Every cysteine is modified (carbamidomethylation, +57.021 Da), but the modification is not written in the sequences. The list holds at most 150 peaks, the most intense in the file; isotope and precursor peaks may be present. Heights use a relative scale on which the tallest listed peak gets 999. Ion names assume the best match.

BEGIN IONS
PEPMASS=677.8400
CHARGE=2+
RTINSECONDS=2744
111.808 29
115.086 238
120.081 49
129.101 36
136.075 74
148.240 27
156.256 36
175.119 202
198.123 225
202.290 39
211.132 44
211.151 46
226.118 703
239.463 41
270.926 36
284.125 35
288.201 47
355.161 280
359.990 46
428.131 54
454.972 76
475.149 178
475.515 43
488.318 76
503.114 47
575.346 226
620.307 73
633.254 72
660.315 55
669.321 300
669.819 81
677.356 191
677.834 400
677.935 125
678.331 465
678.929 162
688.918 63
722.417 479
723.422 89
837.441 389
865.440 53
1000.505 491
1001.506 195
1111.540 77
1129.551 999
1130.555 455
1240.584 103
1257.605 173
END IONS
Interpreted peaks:
- y1 +R, 175.119
- y2 +L, 288.201
- y4 +TV, 488.318
- y5 +S, 575.346
- y6 +F, 722.417
- y7 +D, 837.441
- y8 +Y, 1000.505
- y9 +E, 1129.551
- y10 +Q, 1257.605
- b2 +PQ, 226.118
- b3 +E, 355.161
- b5 +YD, 633.254
- y9-H2O, 1111.540
- y10-NH3, 1240.584
- y10-H2O^2, 620.307
- a2, 198.123
- precursor-NH3^2, 669.321
- precursor^2, 677.834
- imm(F), 120.081
- imm(Y), 136.075
- precursor-NH3^2+i, 669.819
- precursor^2+i, 678.331
- y6+i, 723.422
- y8+i, 1001.506
- y9+i, 1130.555
Suggested sequence: PQEYDFSTVLR
Confidence: 90%
Explained intensity: 80% | Bonds covered: 9 of 10 | Stretches of unproven order: T8-V9

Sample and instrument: Taxonomy: Homo sapiens. The digestion used trypsin. The peptide ions were fragmented by HCD.